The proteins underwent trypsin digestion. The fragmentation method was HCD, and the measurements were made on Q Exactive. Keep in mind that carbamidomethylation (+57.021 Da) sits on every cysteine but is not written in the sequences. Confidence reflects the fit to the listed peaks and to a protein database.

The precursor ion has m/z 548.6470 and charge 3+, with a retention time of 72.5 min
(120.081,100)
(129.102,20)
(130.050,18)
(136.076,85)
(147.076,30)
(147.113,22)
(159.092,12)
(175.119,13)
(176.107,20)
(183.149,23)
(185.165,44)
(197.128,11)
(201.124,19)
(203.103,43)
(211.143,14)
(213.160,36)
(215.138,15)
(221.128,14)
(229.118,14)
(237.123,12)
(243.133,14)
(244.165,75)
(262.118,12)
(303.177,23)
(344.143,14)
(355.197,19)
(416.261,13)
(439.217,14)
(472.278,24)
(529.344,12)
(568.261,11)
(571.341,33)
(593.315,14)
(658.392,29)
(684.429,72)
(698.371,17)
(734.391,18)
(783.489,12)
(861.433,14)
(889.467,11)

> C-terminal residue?
That is lysine (K).

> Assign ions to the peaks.
- 136.076: immonium Y
- 244.165: y2
- 684.429: y6
- 185.165: a2
- 213.160: b2
- 571.341: y5
- 472.278: y4
- 147.113: y1
- 129.102: y1-H2O
- 355.197: y3-H2O
- 201.124: int VE-CO
- 698.371: b6
- 215.138: int LE-CO
- 229.118: int VE
- 861.433: b7
- 243.133: int LE
- 783.489: y7

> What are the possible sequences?
VLEIENYVLVVEPK
ID confidence: 0.99

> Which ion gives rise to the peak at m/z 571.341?
m/z 571.341 is y5: the last 5 residues (VVEPK), charge 1+.

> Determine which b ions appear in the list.
b2, b6 and b7.

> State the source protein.
cystathionine beta-synthase (PSYICH_LOCUS7836, A0A9P0CUV8), residues 477 to 490.